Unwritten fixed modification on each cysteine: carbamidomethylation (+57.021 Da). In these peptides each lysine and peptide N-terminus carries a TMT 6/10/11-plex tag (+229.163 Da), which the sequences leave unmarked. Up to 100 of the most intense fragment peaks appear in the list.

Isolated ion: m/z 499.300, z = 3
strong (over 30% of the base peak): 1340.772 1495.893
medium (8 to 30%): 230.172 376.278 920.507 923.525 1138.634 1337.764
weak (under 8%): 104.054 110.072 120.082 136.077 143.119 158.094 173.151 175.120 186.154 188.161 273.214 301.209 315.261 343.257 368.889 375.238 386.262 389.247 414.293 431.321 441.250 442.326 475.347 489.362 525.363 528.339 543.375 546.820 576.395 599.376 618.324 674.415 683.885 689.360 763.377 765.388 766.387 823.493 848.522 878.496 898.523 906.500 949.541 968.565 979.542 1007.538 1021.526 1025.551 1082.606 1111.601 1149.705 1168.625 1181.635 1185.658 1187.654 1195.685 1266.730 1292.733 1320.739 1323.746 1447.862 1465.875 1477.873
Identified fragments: 376.278 = y1 | 489.362 = y2 | 576.395 = y3 | 968.565 = y7 | 1082.606 = y8 | 1195.685 = y9 | 301.209 = b1 | 414.293 = b2 | 528.339 = b3 | 599.376 = b4 | 920.507 = b7 | 1007.538 = b8 | 273.214 = a1 | 979.542 = a8 | 1495.893 = precursor | 230.172 = tag ion
Proposed peptides:
  ALNAALDSIK plus a sodium ion in place of a proton (+21.982 Da), site not determined (40%)

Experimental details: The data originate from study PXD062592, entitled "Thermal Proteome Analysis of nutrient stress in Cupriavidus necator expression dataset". Organism of origin: Cupriavidus necator H16. Experimental condition: strain: H16; material: cells. Protein cleavage by trypsin. Source instrument: Q Exactive. Multiply charged fragments may be listed at their singly charged m/z, since the data were charge-deconvoluted.